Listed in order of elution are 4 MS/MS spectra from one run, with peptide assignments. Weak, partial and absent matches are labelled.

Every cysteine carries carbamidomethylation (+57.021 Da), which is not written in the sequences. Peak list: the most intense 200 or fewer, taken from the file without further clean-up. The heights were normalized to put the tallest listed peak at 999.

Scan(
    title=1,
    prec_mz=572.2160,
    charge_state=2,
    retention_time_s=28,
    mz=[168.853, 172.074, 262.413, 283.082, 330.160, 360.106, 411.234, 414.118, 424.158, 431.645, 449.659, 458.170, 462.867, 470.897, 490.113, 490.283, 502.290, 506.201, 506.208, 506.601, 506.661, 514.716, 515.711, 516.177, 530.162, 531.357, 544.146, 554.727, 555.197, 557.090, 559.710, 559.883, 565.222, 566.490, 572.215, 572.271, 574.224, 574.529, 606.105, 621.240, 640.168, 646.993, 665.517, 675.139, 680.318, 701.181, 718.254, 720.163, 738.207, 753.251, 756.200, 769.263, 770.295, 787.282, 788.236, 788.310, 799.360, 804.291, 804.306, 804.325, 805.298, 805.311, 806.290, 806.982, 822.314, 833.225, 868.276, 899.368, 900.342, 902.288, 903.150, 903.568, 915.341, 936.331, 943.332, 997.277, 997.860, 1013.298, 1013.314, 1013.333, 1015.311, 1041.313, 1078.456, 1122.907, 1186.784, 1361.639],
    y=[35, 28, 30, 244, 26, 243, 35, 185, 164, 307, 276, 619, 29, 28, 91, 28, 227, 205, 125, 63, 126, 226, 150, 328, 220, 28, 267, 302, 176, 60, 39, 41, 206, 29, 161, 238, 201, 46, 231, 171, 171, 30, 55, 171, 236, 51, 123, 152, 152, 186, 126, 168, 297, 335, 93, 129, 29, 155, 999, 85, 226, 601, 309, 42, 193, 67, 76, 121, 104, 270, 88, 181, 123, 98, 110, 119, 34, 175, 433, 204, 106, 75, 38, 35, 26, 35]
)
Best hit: LQNS[Phospho]DDDEK - 0.99
Modified residues: phosphorylation on S4
Elemental formula: C41H67N12O24P
Measured neutral mass: 1142.417 Da
Peak labels: 360.11 = int(DDE) | 506.21 = y4 | 506.66 = y8-H2O++ | 572.22 = p++ | 621.24 = y5 | 753.25 = b6 | 770.30 = b7-H3PO4 | 788.24 = y6 | 804.31 = y7-H3PO4 | 805.31 = y7-H3PO4 isotope | 868.28 = b7 | 902.29 = y7 | 1013.31 = y8-NH3

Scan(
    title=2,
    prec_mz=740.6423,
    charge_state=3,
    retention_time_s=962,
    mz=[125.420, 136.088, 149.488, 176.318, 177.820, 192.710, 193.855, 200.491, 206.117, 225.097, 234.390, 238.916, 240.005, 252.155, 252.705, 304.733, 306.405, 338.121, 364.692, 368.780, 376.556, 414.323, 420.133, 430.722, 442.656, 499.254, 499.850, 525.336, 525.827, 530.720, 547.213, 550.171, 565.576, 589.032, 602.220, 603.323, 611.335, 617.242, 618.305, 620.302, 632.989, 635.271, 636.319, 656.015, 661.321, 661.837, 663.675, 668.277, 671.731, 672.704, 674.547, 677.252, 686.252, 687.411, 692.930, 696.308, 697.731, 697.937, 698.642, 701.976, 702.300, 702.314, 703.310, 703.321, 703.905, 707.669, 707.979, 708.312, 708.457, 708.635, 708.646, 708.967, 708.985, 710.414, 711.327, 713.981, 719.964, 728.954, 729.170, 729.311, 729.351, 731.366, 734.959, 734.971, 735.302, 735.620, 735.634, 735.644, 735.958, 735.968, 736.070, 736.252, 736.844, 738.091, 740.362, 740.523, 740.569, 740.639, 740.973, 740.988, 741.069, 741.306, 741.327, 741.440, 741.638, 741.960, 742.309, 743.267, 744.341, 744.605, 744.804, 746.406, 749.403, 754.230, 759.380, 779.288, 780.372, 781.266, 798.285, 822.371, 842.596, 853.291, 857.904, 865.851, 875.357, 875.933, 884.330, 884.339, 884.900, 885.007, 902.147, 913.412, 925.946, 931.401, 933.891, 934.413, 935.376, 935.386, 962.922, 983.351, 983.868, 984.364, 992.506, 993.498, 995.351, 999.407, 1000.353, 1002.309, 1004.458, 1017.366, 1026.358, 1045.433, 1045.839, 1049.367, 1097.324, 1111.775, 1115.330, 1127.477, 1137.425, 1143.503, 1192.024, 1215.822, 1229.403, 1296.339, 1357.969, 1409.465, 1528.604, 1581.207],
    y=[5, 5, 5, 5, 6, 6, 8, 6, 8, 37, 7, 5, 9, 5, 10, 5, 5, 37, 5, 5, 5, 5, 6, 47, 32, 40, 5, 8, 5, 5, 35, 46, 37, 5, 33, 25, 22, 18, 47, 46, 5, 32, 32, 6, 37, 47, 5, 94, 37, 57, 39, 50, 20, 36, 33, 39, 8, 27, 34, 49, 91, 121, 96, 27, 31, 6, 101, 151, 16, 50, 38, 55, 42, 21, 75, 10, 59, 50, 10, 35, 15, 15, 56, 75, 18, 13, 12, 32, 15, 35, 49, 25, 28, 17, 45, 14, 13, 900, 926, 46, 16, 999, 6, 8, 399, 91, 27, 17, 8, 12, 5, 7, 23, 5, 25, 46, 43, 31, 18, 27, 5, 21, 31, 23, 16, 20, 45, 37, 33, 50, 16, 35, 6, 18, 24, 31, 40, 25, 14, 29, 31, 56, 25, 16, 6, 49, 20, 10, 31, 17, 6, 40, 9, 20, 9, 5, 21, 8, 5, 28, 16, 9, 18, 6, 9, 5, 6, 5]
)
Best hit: MS[Phospho]HSSSSDTDINEIHTNHK - 0.25; else MSHS[Phospho]SSSDTDINEIHTNHK - 0.25; else MSHSSSS[Phospho]DTDINEIHTNHK - 0.20; else MSHSS[Phospho]SSDTDINEIHTNHK - 0.15; else none of these - 0.15
Measured neutral mass: 2218.905 Da
Peak labels under the best match: 430.72 = y7-H2O++ | 618.31 = y5-H2O | 636.32 = y5 | 661.32 = y11++ | 671.73 = b12++ | 686.25 = b7-H3PO4 | 707.98 = p-H3PO4+++ | 708.31 = p-H3PO4+++ isotope | 708.65 = p-H3PO4+++ 2nd isotope | 708.99 = p-H3PO4+++ 3rd isotope | 734.96 = p-NH3+++ | 736.25 = b13++ | 740.64 = p+++ | 740.97 = p+++ isotope | 741.31 = p+++ 2nd isotope | 741.64 = p+++ 3rd isotope | 749.40 = y6 | 1097.32 = b10-H2O | 1115.33 = b10

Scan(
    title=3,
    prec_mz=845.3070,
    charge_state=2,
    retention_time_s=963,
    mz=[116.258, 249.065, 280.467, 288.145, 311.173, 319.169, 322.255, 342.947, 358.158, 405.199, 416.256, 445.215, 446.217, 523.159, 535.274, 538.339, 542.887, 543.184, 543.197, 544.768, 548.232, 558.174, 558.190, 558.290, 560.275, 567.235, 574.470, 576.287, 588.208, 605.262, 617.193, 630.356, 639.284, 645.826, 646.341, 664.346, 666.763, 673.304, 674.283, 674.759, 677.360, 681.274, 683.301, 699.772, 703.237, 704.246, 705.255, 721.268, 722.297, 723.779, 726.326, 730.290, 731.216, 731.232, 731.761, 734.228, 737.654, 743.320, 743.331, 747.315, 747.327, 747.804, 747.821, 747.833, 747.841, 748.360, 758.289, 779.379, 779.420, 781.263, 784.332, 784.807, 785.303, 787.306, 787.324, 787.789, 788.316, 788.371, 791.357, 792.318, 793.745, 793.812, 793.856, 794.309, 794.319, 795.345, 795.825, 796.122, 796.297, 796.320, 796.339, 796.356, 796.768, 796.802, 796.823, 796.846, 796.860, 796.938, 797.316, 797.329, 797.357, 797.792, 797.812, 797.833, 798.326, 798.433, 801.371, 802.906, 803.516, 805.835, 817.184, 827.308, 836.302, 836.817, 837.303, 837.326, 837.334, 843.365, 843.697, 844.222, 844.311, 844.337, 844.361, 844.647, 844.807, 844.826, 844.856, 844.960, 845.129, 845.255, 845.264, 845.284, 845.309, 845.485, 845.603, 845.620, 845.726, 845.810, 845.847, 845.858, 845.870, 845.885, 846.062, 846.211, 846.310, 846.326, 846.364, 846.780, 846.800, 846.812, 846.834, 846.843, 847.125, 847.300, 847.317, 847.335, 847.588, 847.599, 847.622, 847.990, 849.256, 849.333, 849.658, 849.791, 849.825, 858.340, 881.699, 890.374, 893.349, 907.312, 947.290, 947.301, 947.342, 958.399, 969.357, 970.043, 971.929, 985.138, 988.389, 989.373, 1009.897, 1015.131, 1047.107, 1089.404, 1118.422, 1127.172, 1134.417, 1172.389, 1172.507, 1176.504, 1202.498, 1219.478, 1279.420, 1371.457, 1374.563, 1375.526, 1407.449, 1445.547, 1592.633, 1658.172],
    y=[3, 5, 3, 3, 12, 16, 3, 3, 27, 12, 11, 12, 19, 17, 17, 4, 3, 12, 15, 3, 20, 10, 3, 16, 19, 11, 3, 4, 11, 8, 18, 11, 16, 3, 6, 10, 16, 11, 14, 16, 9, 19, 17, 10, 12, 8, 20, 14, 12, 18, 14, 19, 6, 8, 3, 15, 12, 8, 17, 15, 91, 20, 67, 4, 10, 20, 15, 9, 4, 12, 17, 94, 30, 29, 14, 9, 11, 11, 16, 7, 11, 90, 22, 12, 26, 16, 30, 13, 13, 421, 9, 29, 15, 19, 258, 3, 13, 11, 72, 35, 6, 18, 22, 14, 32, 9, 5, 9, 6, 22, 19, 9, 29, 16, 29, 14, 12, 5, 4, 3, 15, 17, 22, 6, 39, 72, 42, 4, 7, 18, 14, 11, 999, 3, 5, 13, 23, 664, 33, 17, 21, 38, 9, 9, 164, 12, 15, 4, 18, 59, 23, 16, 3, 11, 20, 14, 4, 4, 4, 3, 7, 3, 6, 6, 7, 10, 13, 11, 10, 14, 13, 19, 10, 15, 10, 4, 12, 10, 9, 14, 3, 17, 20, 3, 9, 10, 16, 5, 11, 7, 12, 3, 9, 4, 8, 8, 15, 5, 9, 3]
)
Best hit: KY[Phospho]ESDEDSLGS[Phospho]SGR - 0.55; else KY[Phospho]ESDEDSLGSS[Phospho]GR - 0.30; else KYES[Phospho]DEDSLGS[Phospho]SGR - 0.05
Measured neutral mass: 1688.599 Da
Peak labels under the best match: 319.17 = y3 | 445.22 = y5-H3PO4 | 543.20 = y5 | 588.21 = b4 | 703.24 = b5 | 704.25 = b5 isotope | 743.32 = y7 | 781.26 = y13++ | 796.32 = p-H3PO4++ | 836.30 = p-H2O++ | 845.31 = p++ | 858.34 = y8 | 947.30 = b7 | 969.36 = y9-H2O | 1371.46 = b11

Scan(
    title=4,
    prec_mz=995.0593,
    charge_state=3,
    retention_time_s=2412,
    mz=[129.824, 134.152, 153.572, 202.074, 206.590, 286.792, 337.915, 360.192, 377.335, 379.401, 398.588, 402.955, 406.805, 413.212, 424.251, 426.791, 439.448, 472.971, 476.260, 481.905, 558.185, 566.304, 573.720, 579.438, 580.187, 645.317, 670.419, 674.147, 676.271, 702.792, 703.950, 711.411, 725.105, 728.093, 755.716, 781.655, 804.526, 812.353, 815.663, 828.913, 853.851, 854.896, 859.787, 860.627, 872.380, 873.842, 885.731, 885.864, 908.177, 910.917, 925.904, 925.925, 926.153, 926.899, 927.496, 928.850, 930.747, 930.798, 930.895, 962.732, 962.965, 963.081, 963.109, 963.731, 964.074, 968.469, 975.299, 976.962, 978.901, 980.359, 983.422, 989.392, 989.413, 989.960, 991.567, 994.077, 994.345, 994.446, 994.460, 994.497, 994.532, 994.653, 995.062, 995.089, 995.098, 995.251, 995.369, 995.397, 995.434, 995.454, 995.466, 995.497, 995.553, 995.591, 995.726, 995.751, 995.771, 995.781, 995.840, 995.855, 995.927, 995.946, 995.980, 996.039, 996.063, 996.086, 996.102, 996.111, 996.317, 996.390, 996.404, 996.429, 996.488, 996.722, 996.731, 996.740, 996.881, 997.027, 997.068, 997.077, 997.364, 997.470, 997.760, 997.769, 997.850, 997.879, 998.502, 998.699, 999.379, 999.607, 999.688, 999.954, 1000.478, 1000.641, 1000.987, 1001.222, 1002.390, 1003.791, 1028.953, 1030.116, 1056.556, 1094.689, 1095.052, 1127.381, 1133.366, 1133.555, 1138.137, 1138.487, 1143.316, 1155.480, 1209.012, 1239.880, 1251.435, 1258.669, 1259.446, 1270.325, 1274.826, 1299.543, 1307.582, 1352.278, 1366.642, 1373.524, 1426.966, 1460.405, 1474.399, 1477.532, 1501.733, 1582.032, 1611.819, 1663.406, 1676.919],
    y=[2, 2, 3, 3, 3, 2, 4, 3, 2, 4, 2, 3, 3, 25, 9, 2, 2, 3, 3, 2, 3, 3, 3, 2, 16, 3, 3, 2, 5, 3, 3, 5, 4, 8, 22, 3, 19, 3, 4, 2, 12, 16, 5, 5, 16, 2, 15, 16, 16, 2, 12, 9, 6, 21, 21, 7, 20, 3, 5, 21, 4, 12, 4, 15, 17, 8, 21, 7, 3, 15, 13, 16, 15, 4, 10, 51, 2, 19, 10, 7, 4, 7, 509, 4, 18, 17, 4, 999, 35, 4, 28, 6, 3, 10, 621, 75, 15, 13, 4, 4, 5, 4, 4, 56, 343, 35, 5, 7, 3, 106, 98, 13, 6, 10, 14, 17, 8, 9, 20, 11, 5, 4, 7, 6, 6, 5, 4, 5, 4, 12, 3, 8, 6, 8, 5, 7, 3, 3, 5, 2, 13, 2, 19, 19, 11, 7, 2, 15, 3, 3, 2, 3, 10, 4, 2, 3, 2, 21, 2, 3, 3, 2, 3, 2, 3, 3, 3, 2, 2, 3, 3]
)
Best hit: DDDAY[Phospho]KTEDS[Phospho]DDIHFEPVVQMPEK - 0.40; else DDDAYKT[Phospho]EDS[Phospho]DDIHFEPVVQMPEK - 0.20; else none of these - 0.40
Measured neutral mass: 2982.156 Da
Peak labels under the best match: 558.19 = b9-H2O++ | 925.90 = y15++ | 927.50 = y8 | 983.42 = y16++ | 989.39 = p-NH3+++ | 995.06 = p+++ | 1133.37 = b9

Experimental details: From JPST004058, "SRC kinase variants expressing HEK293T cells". The material is from Homo sapiens. Experimental condition: strain: HEK293T; material: cell lysate; extract: TiO2 phosphopeptide enrichment. Peptides were generated by digestion with trypsin.